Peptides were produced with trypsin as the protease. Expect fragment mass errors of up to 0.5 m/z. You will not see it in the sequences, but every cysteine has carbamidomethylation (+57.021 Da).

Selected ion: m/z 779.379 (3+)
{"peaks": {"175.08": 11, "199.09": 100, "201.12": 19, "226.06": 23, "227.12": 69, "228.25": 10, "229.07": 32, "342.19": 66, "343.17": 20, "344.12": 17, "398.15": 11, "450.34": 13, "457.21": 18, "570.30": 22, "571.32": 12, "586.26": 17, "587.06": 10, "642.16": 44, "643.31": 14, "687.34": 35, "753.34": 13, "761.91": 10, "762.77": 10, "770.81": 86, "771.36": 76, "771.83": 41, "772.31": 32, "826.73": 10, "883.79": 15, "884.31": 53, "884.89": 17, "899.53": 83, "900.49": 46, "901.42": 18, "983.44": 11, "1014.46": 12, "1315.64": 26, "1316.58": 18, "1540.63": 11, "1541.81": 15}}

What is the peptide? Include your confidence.
1. LLDLDPEPQGDEDPDTPKSVR: 99%

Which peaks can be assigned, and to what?
175.08 = y1 | 199.09 = a2 | 227.12 = b2 | 342.19 = b3 | 450.34 = y8²⁺ | 570.30 = b5 | 586.26 = y5 | 687.34 = y6 | 761.91 = y14-H2O²⁺ | 770.81 = y14²⁺ | 884.31 = y16²⁺ | 899.53 = y8 | 900.49 = y8 M+1 | 1014.46 = y9 | 1315.64 = y12 | 1316.58 = y12 M+1 | 1540.63 = y14